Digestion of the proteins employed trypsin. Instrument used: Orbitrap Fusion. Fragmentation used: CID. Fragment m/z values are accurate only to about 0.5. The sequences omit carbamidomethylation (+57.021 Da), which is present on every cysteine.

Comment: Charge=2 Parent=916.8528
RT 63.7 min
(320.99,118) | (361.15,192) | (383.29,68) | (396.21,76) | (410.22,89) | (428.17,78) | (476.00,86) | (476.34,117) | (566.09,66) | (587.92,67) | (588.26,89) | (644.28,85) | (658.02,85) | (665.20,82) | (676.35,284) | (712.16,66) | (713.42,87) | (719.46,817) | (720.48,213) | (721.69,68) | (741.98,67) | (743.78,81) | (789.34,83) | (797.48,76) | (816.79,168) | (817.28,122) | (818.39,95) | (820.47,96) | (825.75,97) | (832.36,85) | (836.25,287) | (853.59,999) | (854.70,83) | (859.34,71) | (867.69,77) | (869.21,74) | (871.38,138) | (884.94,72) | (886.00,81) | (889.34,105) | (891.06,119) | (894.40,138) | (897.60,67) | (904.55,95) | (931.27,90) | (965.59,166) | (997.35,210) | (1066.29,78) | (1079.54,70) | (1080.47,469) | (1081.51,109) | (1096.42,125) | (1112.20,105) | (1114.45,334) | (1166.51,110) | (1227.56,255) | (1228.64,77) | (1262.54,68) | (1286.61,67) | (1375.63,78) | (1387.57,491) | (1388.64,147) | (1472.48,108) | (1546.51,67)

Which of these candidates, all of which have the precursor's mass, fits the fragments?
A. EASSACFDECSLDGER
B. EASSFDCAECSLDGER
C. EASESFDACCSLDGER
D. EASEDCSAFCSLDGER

EASSACFDECSLDGER, listed as A. Matched b and y ions stand at 11 for A, 9 for B, 8 for C and 7 for D.

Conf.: 99%
Peak assignments:
361.15  y(3)
428.17  b(5)-H2O
476.34  y(4)
588.26  b(6)-H2O
676.35  y(6)
816.79  y(14)(2+)
836.25  y(7)
965.59  y(8)
997.35  b(9)
1080.47  y(9)
1081.51  y(9) M+1
1227.56  y(10)
1228.64  y(10) M+1
1387.57  y(11)
1388.64  y(11) M+1
1472.48  b(13)